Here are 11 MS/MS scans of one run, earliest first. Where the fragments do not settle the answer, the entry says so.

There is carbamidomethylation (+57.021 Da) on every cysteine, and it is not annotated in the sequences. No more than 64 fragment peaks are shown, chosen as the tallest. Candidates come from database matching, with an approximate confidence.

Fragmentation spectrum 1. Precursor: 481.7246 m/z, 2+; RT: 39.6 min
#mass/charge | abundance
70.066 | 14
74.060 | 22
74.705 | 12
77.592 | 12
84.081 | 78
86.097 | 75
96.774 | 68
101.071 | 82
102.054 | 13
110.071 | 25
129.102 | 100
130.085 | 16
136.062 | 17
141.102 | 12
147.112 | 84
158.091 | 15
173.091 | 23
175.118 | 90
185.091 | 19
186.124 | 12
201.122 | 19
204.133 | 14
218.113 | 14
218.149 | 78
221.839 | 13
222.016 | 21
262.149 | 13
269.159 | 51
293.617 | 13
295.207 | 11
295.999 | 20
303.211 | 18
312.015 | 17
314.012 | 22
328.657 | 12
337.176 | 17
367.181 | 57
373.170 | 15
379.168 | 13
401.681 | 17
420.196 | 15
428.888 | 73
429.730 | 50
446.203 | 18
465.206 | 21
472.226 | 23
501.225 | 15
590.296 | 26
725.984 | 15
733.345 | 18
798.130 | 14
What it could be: no reliable match

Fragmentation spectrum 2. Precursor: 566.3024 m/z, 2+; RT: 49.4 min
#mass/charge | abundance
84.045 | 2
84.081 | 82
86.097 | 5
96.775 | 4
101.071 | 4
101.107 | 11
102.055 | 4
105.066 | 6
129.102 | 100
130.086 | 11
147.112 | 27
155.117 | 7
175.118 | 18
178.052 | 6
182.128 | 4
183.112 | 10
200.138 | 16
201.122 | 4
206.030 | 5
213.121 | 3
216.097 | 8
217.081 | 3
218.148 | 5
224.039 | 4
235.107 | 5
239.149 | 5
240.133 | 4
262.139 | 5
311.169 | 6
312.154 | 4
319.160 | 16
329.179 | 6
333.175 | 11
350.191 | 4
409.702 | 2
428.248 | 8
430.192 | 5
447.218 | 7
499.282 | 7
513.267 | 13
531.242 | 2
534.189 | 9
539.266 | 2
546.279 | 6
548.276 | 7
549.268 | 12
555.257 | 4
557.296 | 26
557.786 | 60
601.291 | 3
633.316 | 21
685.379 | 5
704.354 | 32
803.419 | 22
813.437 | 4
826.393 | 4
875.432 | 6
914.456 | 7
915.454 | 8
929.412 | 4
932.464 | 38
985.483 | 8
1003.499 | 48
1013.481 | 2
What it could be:
  KQLDTLGNDK, 70%
Peak assignments: y1 147.112; y2 262.139; y5 546.279; y8 875.432; y9 1003.499; b9 985.483; y1-H2O 129.102; y1-NH3 130.086; b2-H2O 239.149; b2-NH3 240.133; a1 101.107; precursor-H2O 2+ 557.296; precursor-NH3 2+ 557.786; Imm-Q-NH3 84.045; Imm-K-NH3 84.081; Imm-L/I 86.097; Imm-Q 101.071

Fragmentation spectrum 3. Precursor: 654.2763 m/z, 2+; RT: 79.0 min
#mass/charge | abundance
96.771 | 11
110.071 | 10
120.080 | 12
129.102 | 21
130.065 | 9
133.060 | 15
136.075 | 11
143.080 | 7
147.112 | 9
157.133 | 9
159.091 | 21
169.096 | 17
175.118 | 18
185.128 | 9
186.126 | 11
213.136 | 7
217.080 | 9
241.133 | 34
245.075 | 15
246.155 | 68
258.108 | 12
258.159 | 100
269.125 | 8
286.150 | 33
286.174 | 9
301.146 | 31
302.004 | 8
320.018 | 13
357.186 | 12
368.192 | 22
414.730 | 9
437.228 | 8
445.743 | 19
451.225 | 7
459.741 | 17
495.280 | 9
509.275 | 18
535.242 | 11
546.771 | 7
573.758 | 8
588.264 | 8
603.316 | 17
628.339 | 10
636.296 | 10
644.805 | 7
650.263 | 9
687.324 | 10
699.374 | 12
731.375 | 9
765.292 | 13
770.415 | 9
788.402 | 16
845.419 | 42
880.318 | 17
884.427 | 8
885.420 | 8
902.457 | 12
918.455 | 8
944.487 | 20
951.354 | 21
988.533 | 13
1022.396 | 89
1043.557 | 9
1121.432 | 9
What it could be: not identified

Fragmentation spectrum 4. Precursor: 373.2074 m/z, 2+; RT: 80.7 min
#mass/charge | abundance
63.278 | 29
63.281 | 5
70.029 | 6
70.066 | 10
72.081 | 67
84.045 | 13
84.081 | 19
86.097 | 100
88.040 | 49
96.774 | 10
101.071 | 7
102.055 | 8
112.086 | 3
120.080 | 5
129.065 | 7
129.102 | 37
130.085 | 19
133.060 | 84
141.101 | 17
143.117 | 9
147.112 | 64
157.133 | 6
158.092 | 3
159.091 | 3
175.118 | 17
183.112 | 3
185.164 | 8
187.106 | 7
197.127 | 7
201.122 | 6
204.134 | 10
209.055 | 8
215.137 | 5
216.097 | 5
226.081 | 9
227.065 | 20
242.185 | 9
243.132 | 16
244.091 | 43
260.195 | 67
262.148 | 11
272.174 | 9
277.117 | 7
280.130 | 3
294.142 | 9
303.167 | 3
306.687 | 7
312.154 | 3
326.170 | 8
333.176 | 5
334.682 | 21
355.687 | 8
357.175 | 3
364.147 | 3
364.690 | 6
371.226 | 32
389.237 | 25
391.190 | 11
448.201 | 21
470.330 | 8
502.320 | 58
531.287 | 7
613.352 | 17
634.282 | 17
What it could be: unknown

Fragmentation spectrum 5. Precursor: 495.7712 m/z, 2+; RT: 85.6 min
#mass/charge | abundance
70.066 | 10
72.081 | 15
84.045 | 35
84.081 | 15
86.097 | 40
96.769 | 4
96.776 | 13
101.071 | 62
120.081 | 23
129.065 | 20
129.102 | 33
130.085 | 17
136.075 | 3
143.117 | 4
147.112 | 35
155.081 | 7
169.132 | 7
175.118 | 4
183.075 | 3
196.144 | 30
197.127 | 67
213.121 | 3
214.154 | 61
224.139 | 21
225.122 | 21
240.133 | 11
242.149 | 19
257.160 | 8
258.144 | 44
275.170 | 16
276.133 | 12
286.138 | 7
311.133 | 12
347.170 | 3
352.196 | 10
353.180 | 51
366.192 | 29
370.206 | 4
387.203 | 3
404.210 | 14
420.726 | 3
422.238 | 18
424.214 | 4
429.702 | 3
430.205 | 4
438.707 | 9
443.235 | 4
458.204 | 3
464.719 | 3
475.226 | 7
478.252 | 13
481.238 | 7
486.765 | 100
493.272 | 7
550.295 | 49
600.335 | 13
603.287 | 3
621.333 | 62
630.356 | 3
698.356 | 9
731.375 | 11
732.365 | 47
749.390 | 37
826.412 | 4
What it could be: none found

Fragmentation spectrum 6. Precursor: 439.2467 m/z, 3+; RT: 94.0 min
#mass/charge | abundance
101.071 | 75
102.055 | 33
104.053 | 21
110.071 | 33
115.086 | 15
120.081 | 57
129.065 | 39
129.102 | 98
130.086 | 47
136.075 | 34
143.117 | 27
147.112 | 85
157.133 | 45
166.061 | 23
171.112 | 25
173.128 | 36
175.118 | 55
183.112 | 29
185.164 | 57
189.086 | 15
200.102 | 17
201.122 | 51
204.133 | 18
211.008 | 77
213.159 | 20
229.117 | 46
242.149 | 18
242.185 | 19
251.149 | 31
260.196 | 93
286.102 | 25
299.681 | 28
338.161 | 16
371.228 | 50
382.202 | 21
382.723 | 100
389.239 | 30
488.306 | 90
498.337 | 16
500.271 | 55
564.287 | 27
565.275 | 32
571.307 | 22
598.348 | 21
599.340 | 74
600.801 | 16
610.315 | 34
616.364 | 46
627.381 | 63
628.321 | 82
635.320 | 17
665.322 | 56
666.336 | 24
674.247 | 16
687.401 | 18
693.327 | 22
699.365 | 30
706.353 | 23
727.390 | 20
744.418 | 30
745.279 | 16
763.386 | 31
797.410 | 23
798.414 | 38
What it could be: unknown

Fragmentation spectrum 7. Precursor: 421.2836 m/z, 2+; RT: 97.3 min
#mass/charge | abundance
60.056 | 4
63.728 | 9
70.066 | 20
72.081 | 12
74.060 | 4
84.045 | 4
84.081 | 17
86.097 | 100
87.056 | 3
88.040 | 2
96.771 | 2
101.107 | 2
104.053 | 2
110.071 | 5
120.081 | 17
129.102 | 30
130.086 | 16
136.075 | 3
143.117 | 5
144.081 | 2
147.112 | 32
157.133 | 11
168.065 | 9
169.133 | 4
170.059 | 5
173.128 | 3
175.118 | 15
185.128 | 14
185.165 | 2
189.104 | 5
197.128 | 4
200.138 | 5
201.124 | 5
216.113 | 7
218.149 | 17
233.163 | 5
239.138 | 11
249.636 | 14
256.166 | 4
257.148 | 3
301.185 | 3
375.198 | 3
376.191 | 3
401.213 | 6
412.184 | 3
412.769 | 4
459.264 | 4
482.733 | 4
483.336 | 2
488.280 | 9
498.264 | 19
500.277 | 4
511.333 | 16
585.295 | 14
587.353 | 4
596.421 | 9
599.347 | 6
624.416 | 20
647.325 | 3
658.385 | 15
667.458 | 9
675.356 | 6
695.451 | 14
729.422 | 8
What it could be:
  RLGLALAK, 35%
Peak assignments: y1 147.112; y2 218.149; b5 511.333; b6 624.416; b7 695.451; y1-H2O 129.102; y1-NH3 130.086; y2-H2O 200.138; y2-NH3 201.124; a5 483.336; a6 596.421; a7 667.458; precursor-NH3 2+ 412.769; int ALA 256.166; Imm-K-NH3 84.081; Imm-L/I 86.097; Imm-K 101.107

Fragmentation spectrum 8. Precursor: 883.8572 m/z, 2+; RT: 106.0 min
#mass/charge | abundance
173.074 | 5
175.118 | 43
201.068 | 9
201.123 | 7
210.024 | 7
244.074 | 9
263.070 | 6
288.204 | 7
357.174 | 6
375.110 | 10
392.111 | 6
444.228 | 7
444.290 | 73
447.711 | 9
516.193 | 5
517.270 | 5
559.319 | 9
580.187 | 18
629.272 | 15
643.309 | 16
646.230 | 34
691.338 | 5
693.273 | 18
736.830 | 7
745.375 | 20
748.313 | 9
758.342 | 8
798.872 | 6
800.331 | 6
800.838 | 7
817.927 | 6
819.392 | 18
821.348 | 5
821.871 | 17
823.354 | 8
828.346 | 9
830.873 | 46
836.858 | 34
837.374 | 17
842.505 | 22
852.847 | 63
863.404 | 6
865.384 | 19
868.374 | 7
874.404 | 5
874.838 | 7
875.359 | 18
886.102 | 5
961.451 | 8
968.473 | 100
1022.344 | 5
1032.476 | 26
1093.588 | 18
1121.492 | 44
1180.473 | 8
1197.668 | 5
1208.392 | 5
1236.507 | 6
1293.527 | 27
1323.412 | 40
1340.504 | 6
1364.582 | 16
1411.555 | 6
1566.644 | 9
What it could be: unknown

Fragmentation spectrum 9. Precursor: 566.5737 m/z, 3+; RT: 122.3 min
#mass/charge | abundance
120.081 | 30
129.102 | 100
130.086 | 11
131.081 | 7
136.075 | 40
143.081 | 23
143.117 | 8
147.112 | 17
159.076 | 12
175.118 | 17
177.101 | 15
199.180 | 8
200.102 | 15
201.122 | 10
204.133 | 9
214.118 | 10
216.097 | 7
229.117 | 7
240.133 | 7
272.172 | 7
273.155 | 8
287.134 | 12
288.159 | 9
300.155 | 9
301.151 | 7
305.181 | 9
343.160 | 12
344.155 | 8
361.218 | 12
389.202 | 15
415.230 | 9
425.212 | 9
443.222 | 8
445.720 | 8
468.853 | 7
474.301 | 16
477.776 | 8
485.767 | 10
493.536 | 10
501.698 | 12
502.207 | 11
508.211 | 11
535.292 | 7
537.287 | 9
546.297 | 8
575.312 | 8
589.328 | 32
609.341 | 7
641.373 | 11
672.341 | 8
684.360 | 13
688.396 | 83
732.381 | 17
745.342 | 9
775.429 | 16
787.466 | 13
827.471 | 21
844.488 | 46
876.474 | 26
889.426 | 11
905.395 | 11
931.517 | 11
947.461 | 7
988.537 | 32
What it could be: unidentified
A peptide near this m/z would explain some peaks: ASVTSLDVVSR, charge 2, m/z 567.31; its peaks: b2 159.076; y1 175.118; y3 361.218; y5 575.312; y6 688.396; y7 775.429; y8 876.474

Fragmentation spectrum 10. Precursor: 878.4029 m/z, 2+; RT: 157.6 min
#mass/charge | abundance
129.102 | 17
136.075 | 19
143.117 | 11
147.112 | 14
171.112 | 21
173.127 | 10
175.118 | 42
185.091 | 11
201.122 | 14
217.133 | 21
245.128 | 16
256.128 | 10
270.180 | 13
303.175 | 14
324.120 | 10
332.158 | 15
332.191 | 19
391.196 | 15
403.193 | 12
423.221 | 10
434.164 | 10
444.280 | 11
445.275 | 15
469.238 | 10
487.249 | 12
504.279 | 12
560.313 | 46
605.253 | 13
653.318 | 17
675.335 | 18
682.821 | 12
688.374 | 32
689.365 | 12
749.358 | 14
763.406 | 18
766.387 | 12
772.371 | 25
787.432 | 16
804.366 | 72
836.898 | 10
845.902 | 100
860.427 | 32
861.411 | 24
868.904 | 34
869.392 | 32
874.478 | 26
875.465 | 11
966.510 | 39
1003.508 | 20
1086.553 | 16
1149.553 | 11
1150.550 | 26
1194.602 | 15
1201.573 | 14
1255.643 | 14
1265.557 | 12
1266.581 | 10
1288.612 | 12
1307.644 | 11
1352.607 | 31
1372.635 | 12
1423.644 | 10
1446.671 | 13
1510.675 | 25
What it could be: no peptide assigned
A peptide near this m/z would explain some peaks: FPSASDM[Oxidation]ESVQGSIQR, charge 2, m/z 877.91; its peaks: y1 175.118; b2 245.128; y2 303.175; b3 332.158; y5 560.313; b6 605.253; y6 688.374; y8 874.478; y10 1150.550; y12 1352.607; y13 1423.644; y14 1510.675

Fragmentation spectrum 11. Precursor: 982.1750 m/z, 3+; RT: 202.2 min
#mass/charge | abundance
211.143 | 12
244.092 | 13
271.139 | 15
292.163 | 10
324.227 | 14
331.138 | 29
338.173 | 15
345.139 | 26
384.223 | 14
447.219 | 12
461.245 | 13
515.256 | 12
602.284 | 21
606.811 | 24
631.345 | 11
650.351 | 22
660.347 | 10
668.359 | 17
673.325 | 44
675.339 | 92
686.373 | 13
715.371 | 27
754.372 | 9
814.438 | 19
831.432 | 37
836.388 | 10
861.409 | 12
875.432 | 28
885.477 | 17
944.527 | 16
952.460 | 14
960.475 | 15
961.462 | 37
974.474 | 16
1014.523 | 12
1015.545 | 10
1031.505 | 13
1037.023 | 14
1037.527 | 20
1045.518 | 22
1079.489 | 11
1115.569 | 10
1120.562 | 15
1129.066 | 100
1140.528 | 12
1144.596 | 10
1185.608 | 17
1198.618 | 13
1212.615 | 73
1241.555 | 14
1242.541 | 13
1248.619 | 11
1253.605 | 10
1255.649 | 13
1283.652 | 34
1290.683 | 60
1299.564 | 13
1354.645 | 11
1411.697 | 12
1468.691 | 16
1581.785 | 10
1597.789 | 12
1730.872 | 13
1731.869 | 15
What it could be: unassigned

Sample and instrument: Recorded for this sample: organism: Synechococcus; treatment: cyanophage infection. The sample was digested using trypsin. The instrument was Q Exactive, and the fragmentation method was HCD.